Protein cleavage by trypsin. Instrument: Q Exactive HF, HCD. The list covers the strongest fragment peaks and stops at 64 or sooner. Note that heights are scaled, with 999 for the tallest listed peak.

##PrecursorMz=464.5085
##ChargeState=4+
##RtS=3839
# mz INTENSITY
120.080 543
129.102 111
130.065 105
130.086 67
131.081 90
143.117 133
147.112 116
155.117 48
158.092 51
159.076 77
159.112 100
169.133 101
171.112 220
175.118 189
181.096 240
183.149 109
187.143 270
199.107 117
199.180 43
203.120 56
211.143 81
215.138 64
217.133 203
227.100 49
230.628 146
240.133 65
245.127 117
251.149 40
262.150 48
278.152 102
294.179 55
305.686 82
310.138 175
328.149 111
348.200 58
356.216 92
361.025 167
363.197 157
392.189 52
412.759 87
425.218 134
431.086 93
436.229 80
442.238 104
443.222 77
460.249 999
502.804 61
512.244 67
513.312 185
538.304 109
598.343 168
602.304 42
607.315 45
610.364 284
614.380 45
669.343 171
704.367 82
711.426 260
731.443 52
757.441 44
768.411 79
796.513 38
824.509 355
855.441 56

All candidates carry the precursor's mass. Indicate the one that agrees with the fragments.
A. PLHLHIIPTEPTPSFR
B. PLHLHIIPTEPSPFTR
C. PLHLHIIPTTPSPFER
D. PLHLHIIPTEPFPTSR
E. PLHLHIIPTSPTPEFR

Answer: D (PLHLHIIPTEPFPTSR).

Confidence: secure
Ions assigned: 120.08 immonium F, 158.09 y1-NH3+, 171.11 PT-CO internal, 175.12 y1+, 181.10 PT-H2O internal, 183.15 a2+, 199.11 PT internal, 211.14 b2+, 217.13 PF-CO internal, 227.10 EP internal, 230.63 y4++, 245.13 PF internal, 251.15 LH internal, 262.15 y2+, 310.14 PTE-H2O internal, 328.15 PTE internal, 348.20 b3+, 356.22 b6++, 363.20 y3+, 412.76 b7++, 442.24 y4-H2O+, 443.22 y4-NH3+, 460.25 y4+, 502.80 b9-H2O++, 598.34 b5+, 607.32 y5+, 704.37 y6+, 711.43 b6+, 796.51 a7+, 824.51 b7+